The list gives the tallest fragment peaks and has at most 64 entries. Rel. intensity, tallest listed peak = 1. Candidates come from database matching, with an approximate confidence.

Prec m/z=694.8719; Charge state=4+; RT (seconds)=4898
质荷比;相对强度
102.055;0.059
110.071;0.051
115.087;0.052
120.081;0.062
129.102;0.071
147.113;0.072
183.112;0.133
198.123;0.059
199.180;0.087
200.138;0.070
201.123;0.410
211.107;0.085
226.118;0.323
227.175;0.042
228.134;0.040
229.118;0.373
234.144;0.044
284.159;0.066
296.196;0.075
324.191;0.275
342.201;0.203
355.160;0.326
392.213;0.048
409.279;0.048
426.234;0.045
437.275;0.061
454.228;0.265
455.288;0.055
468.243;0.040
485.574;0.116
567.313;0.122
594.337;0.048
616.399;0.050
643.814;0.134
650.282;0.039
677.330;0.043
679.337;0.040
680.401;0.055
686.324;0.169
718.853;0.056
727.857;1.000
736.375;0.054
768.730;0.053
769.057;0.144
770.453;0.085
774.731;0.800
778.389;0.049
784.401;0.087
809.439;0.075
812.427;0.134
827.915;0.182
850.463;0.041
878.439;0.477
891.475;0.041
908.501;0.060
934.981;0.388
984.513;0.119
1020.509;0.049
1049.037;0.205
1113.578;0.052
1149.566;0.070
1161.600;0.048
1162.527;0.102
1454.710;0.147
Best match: EVILPQEVITSIPAHEEIKEEASSK (0.99)
Modifications: none
Formula: C122H202N30O43
Calculated mass: 2775.4542 Da
Mass error: +1.5 ppm
Precursor neutral mass: 2775.458 Da
Peak labels: 147.113 y1+, 234.144 y2+, 392.213 y4+, 778.389 y7+, 891.475 y8+, 1020.509 y9+, 1149.566 y10+, 643.814 y11++, 679.337 y12++, 1454.710 y13+, 727.857 y13++, 485.574 y13+++, 784.401 y14++, 827.915 y15++, 878.439 y16++, 934.981 y17++, 984.513 y18++, 1049.037 y19++, 1161.600 y21++, 774.731 y21+++, 812.427 y22+++, 229.118 b2+, 342.201 b3+, 455.288 b4+, 680.401 b6+, 809.439 b7+, 908.501 b8+, 129.102 y1-H2O+, 718.853 y13-H2O++, 211.107 b2-H2O+, 324.191 b3-H2O+, 437.275 b4-H2O+, 102.055 a1+, 201.123 a2+, 198.123 int. PQ-CO, 199.180 int. IL-CO, 226.118 int. PQ, 227.175 int. IL, 355.160 int. PQE, 454.228 int. PQEV, 468.243 int. LPQE, 567.313 int. PQEVI, 110.071 Imm-H

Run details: In terms of species, the sample is from Marchantia polymorpha. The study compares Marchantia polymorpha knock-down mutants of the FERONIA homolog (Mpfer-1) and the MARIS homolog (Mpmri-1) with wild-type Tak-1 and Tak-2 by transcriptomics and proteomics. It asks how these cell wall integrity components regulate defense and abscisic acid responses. Sample details: run type: fraction series; material: thallus with rhizoids; pooled conditions: Tak-1, Tak-2, Mpfer-1, Mpmri-1; extract: strong cation exchange fractionation; fraction: SCX fraction 8. Proteins were proteolysed with trypsin. Run on Q Exactive Plus, fragmented with HCD.